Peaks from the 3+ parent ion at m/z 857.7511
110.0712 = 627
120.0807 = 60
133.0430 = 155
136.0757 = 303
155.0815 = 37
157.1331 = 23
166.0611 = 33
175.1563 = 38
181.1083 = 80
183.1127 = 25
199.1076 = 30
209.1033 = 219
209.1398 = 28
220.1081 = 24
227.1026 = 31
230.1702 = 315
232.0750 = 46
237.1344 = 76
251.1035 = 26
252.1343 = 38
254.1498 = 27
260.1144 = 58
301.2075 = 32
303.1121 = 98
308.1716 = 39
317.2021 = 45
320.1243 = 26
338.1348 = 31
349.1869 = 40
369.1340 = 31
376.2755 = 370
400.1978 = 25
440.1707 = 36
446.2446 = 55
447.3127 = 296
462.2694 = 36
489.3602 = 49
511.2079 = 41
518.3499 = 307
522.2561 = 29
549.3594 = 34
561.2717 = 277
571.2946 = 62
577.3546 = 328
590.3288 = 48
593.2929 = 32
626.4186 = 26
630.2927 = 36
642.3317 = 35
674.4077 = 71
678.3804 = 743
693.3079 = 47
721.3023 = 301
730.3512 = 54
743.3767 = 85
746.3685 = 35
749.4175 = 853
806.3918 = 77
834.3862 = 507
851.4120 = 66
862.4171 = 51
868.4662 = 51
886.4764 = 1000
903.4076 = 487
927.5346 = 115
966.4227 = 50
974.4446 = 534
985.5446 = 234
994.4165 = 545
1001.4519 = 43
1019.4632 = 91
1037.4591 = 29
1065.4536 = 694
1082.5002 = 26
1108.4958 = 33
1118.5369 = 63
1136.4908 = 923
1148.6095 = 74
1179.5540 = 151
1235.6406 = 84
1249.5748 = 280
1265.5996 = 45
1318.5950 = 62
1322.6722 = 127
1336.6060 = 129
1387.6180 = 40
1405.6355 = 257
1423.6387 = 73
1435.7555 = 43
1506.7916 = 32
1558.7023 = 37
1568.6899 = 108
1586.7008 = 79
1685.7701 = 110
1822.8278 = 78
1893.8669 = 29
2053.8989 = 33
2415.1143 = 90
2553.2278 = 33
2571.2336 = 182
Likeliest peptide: [+229.1629]-SEDC[+57.0215]LC[+57.0215]AALSSYVHAC[+57.0215]AAK[+229.1629]
Probability correct: 99%
Mods: a TMT 6/10/11-plex tag on the N-terminus, carbamidomethylation on C4, carbamidomethylation on C6, carbamidomethylation on C16 and a TMT 6/10/11-plex tag on K19
Elemental formula: C102[13C]8H177N27[15N]2O35S3
Theoretical neutral mass: 2570.2333 Da
Precursor error: -0.7 ppm
Backbone bonds with an ion: 18 of 18
Precursor neutral mass: 2570.231 Da
Matched peaks:
m/z 886.4764: y6
m/z 1136.4908: b8
m/z 749.4175: y5
m/z 678.3804: y4
m/z 1065.4536: b7
m/z 110.0712: Imm-H
m/z 994.4165: b6
m/z 834.3862: b5
m/z 376.2755: y1
m/z 230.1702: cleaved tag
m/z 518.3499: y3
m/z 136.0757: Imm-Y
m/z 721.3023: b4
m/z 447.3127: y2
m/z 1249.5748: b9
m/z 561.2717: b3
m/z 1405.6355: b11-H2O
m/z 985.5446: y7
m/z 209.1033: int. HA
m/z 2571.2336: precursor
m/z 133.0430: Imm-C(cam)
m/z 1336.6060: b10
m/z 1322.6722: y10
m/z 1685.7701: b13
m/z 1568.6899: b12-H2O
m/z 303.1121: int. C[+57.0215]AA
m/z 1235.6406: y9
m/z 181.1083: int. HA-CO
m/z 1586.7008: b12
m/z 1822.8278: b14
m/z 806.3918: a5
m/z 237.1344: int. VH
m/z 1148.6095: y8
m/z 1423.6387: b11
m/z 1318.5950: b10-H2O
m/z 446.2446: b2
m/z 966.4227: a6
m/z 693.3079: a4
m/z 232.0750: int. C[+57.0215]A
m/z 317.2021: b1
m/z 1435.7555: y11
m/z 308.1716: int. VHA
m/z 1558.7023: a12
m/z 440.1707: int. HAC[+57.0215]A
m/z 1108.4958: a8
m/z 2053.8989: b16
m/z 1506.7916: y12
m/z 338.1348: int. SSY
m/z 369.1340: int. HAC[+57.0215]
m/z 1893.8669: b15
m/z 1037.4591: a7
m/z 209.1398: int. VH-CO
m/z 320.1243: int. SSY-H2O
m/z 251.1035: int. SY
m/z 400.1978: int. YVH

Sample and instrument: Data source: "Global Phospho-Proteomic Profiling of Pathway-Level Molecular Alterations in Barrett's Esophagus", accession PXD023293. Sample species: Homo sapiens. Recorded for this sample: material: esophageal biopsy; multiplexed: Barrett's esophagus, paired adjacent normal and non-Barrett's control biopsies. The digesting enzyme was trypsin. Instrument | Q Exactive HF-X. Multiply charged fragments may be listed at their singly charged m/z, since the data were charge-deconvoluted.